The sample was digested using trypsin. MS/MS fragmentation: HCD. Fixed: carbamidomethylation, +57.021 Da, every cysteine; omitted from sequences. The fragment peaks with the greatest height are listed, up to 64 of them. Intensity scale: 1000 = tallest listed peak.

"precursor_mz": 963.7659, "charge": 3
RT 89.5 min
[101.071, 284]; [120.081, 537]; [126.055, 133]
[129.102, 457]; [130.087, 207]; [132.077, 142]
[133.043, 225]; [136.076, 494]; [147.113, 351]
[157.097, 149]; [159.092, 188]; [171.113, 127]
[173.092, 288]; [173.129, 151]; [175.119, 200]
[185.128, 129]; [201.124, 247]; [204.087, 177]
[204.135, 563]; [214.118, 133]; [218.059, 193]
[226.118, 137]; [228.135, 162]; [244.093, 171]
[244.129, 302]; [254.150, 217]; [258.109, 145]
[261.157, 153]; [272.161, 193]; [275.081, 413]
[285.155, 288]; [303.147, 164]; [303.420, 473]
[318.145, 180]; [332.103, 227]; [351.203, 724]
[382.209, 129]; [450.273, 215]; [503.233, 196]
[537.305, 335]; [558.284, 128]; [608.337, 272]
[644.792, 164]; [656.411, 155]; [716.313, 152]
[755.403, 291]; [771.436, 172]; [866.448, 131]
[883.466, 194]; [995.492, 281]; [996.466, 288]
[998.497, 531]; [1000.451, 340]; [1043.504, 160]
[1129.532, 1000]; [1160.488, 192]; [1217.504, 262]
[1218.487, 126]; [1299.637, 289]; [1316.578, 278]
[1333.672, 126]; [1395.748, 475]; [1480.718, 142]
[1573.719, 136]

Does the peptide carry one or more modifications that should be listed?
No, none to report.

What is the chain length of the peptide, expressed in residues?
Length: 26 residues.

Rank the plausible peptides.
VGQATEHNYCGVNCGIMDQFASVFGK (0.99)

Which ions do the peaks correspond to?
147.113 (y1); 204.135 (y2); 351.203 (y3); 450.273 (y4); 537.305 (y5); 608.337 (y6); 755.403 (y7); 883.466 (y8); 998.497 (y9); 1129.532 (y10); 1299.637 (y12); 1573.719 (y14); 157.097 (b2); 285.155 (b3); 1000.451 (b9); 1160.488 (b10); 1217.504 (b11); 1316.578 (b12); 130.087 (y1-NH3); 866.448 (y8-NH3); 129.102 (a2); 171.113 (GI internal); 173.092 (AT internal); 214.118 (VN internal); 218.059 (CG internal); 244.093 (DQ internal); 275.081 (NC internal); 332.103 (NCG internal); 101.071 (Q immonium); 120.081 (F immonium); 133.043 (C(cam) immonium); 136.076 (Y immonium)

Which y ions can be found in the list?
y1, y2, y3, y4, y5, y6, y7, y8, y9, y10, y12 and y14.

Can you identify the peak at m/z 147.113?
m/z: 147.113 | Ion: y1 | Description: the last residue (K), charge 1+

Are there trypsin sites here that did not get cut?
There are none.

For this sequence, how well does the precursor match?
Calculated m/z: 963.7633; error: +2.7 ppm.